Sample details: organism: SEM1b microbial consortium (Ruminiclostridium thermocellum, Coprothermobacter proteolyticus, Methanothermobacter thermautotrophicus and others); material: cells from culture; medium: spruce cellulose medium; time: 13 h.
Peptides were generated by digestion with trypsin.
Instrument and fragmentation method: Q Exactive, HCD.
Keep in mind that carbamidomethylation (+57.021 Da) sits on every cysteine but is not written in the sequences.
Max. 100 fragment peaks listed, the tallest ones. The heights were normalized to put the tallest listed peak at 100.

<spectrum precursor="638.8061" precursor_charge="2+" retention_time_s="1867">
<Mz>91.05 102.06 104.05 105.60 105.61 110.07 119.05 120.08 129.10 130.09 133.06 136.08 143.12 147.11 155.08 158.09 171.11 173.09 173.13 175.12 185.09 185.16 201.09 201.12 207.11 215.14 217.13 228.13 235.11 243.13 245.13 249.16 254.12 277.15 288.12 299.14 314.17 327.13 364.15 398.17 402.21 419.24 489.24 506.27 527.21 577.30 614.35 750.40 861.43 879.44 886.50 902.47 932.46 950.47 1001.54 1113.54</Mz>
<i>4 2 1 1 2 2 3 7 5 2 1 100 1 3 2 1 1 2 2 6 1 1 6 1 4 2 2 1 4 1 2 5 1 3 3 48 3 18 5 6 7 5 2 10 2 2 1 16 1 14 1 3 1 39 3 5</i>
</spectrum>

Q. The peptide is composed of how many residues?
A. Peptide length = 10 residues.

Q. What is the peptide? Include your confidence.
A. YYAEIMSPFR (99%)

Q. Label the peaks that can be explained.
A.
  102.06 Imm-E
  104.05 Imm-M
  120.08 Imm-F
  136.08 Imm-Y
  158.09 y1-NH3
  173.09 AE-CO internal
  175.12 y1
  185.09 SP internal
  201.09 AE internal
  207.11 YA-CO internal
  215.14 EI-CO internal
  217.13 PF-CO internal
  235.11 YA internal
  243.13 EI internal
  245.13 PF internal
  299.14 a2
  314.17 AEI internal
  327.13 b2
  364.15 YAE internal
  398.17 b3
  402.21 y3-NH3
  419.24 y3
  489.24 y4-NH3
  506.27 y4
  527.21 b4
  750.40 y6
  861.43 y7-H2O
  879.44 y7
  932.46 y8-H2O
  950.47 y8
  1113.54 y9

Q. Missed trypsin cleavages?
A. No, none.

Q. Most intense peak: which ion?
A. It is Imm-Y at m/z 136.08: the immonium ion of tyrosine.

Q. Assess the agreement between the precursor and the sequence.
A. Calculation gives m/z 638.8052, hence an error of +1.4 ppm.

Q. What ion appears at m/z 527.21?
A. m/z 527.21: b4, the first 4 residues (YYAE), charge 1+.